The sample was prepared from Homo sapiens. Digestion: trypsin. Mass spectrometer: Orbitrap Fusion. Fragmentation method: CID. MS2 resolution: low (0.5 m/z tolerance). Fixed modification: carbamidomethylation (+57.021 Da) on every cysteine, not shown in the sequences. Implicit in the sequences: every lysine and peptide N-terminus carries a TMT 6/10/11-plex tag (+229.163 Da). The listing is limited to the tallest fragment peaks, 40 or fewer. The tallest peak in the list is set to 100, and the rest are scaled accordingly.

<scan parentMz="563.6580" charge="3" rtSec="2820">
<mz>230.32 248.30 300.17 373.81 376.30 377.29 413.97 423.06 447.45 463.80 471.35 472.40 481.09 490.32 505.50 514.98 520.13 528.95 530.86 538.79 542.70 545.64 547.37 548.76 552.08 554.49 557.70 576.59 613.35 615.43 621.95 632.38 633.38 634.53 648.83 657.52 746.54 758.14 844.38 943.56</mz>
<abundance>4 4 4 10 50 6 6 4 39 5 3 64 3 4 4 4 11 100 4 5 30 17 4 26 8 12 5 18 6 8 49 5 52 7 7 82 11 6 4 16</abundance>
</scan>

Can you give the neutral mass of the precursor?
Multiplying (m/z − 1.00728) by 3 gives a neutral mass of 1687.952 Da.

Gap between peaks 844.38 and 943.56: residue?
Observed 99.18, residue mass 99.07, matched to valine (V).

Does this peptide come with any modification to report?
No modifications to list.

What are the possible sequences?
PSQSTNVLGEAK (confidence 99%)

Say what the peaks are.
376.30 (y1 +K), 447.45 (y2 +A), 576.59 (y3 +E), 633.38 (y4 +G), 746.54 (y5 +L), 373.81 (y5++), 530.86 (y8++ +TNV), 844.38 (b6), 943.56 (b7 +V), 472.40 (b7++), 528.95 (b8++ +L), 621.95 (b10++ +GE), 657.52 (b11++ +A), 615.43 (y4-H2O), 471.35 (y7-H2O++), 520.13 (b8-H2O++), 548.76 (b9-H2O++ or b9-NH3++), 377.29 (y1 isotope), 634.53 (y4 isotope)

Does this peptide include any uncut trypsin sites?
No.

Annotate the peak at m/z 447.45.
m/z 447.45 represents y2, namely the last 2 residues (AK), charge 1+.